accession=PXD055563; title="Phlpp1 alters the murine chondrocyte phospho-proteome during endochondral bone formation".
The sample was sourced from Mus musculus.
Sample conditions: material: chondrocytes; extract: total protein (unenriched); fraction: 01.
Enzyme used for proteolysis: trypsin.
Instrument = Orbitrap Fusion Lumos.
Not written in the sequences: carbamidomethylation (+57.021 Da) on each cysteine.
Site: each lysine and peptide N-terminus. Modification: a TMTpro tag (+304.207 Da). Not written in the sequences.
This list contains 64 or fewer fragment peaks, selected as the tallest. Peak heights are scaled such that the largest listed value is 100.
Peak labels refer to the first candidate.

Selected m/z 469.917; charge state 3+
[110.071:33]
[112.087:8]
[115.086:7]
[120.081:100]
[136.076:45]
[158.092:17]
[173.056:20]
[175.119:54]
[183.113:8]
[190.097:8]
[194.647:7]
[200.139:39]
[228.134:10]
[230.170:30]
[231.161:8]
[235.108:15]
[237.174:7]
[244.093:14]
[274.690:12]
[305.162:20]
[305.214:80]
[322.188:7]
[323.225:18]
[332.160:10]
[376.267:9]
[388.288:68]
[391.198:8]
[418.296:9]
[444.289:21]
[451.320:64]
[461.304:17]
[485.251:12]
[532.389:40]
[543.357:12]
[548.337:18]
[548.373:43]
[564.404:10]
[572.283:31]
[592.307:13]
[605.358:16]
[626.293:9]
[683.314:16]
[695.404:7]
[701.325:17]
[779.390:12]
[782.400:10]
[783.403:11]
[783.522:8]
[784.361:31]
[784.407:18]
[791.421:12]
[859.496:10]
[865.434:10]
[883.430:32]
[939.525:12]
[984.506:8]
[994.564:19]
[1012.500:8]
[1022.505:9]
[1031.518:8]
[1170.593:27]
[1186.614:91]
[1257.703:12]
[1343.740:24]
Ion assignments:
120.08: F immonium
305.21: cleaved tag
175.12: y1
136.08: Y immonium
532.39: a2
883.43: y7-CH4SO
572.28: y4
784.36: y6-CH4SO
305.16: y2-NH3
701.33: y5
158.09: y1-NH3
683.31: y5-H2O
485.25: y3
543.36: b2-NH3
859.50: b5-CH4SO
231.16: b1^2+
112.09: R-NH3 immonium
322.19: y2
Assignment: RVM(+15.99)ESYFR, probability 99%
Formula: C56[13C]7H99N15[15N]2O17S
Monoisotopic mass: 1406.7301 Da
Explained intensity: 39%
Backbone bonds with an ion: 6 of 7
Protein: Prolyl 3-hydroxylase 1 (P3h1, Q3V1T4)
Species: Mus musculus
Neutral mass: 1406.729 Da
Order not shown by the fragments: V2-M3